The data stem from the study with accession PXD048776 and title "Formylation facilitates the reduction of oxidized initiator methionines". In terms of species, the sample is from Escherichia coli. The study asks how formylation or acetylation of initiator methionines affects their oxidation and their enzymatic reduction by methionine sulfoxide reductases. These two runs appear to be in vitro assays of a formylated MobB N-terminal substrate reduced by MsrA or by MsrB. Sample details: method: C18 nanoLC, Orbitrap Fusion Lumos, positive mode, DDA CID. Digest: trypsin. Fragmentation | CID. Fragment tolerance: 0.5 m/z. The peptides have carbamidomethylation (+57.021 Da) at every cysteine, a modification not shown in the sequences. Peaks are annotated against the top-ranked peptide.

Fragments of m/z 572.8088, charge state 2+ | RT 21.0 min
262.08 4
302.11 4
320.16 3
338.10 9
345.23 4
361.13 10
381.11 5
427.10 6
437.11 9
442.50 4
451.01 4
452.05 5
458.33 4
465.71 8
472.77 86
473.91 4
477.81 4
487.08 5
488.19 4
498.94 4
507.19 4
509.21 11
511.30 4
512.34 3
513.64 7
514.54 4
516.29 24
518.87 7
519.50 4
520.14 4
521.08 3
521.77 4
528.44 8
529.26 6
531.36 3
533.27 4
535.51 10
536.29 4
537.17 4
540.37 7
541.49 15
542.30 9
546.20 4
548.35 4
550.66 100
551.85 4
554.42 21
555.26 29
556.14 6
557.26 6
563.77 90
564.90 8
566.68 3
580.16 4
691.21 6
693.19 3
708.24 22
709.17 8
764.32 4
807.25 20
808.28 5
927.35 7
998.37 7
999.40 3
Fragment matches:
mz,ion
381.11,y3
452.05,y4
580.16,y5
708.24,y6
807.25,y7
472.77,y8++
516.29,y9++
338.10,b3
437.11,b4
693.19,b6
764.32,b7
998.37,b9
691.21,y6-NH3
563.77,prec-H2O++
709.17,y6 isotope
808.28,y7 isotope
999.40,b9 isotope
Candidates:
1. LSHVQQAYAK, 0.99
Mods: none; Theoretical neutral mass: 1143.6037 Da; Mass error: -0.5 ppm; Explained intensity: 44%; Precursor neutral mass: 1143.603 Da